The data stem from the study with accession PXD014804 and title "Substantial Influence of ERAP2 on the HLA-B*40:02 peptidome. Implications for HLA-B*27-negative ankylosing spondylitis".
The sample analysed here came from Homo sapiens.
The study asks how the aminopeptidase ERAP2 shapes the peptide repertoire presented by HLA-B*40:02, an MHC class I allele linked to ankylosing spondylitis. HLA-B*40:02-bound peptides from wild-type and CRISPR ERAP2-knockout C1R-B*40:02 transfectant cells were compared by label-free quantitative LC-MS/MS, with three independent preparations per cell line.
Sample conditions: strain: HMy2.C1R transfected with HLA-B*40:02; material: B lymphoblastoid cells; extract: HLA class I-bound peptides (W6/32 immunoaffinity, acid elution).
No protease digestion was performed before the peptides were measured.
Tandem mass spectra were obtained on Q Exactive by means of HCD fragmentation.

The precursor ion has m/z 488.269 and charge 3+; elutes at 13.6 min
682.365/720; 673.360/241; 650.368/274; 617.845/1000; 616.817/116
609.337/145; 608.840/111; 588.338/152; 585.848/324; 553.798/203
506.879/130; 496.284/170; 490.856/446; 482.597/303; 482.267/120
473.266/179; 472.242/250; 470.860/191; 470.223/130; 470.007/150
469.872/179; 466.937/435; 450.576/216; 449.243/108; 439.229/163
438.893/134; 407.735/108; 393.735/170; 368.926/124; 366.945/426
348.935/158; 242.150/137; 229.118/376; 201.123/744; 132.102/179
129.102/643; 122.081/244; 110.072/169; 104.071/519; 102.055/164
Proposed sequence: VEKDM(ox)KKAKEQL, 99%
Theoretical neutral mass: 1461.7861 Da; Bond coverage: 6 of 11; From protein: FUN14 domain-containing protein 2 (FUNDC2, Q9BWH2); Residues the ladder does not order: M5-K7, A8-Q11
Peak assignments: imm. E (102.055); y1 (132.102); a2 (201.123); b2 (229.118); y2-H2O (242.150); prec-CH4SO³⁺ (466.937); b4 (472.242); prec-H2O³⁺ (482.267); prec-NH3³⁺ (482.597); y8²⁺ (496.284); y9²⁺ (553.798); y10-CH4SO²⁺ (585.848); y5 (588.338); y10-H2O²⁺ (608.840); y10-NH3²⁺ (609.337); y10²⁺ (617.845); y11-CH4SO²⁺ (650.368); y11-H2O²⁺ (673.360); y11²⁺ (682.365)